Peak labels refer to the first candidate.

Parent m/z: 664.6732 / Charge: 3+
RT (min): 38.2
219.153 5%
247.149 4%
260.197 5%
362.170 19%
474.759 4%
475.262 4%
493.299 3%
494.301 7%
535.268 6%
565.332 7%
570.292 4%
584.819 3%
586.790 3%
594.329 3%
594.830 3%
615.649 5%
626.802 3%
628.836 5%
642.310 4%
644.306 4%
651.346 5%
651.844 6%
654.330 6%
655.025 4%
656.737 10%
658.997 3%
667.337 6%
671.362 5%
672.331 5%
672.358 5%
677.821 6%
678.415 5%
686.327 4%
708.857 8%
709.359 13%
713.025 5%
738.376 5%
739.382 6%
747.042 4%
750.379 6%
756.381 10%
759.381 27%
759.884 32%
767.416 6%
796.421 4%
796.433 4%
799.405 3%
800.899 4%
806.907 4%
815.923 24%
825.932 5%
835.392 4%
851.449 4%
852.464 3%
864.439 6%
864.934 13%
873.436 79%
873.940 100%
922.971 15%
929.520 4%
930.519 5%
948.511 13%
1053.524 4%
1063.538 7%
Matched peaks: 260.197 = y2+, 362.170 = b3+, 494.301 = y4+, 565.332 = y5+, 584.819 = y10-H2O++, 615.649 = y16+++, 651.346 = y11++, 651.844 = y11++ isotope, 658.997 = precursor-NH3+++, 678.415 = y6+, 708.857 = y12++, 709.359 = y12++ isotope, 750.379 = y13-H2O++, 759.381 = y13++, 759.884 = y13++ isotope, 815.923 = y14++, 864.439 = y15-H2O++, 873.436 = y15++, 873.940 = y15++ isotope, 922.971 = y16++, 929.520 = y8+
Best candidate: FVDLTDDEKNHLASFLK
Match probability: 0.99
Elemental formula: C90H138N22O29
Calculated monoisotopic mass: 1991.0000 Da
Error: -1.1 ppm
Explained intensity: 64%
Bond coverage: 11 of 16
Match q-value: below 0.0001
Order taken from the database: D7-K9, N10-H11, S14-F15, L16-K17
Looks chimeric with: YTDPIADYLTR, 2+, precursor 664.33. Ions: 667.337 = y5+, 738.376 = y6+, 948.511 = y8+, 1063.538 = y9+

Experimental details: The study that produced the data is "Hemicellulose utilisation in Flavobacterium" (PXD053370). Sample source (organism): Flavobacterium sp. F52. Conditions of this sample: strain: DSM2064 (UW101); material: whole cells; medium: minimal A medium with xyloglucan. Protein cleavage by trypsin. Analysis was carried out on Orbitrap Fusion.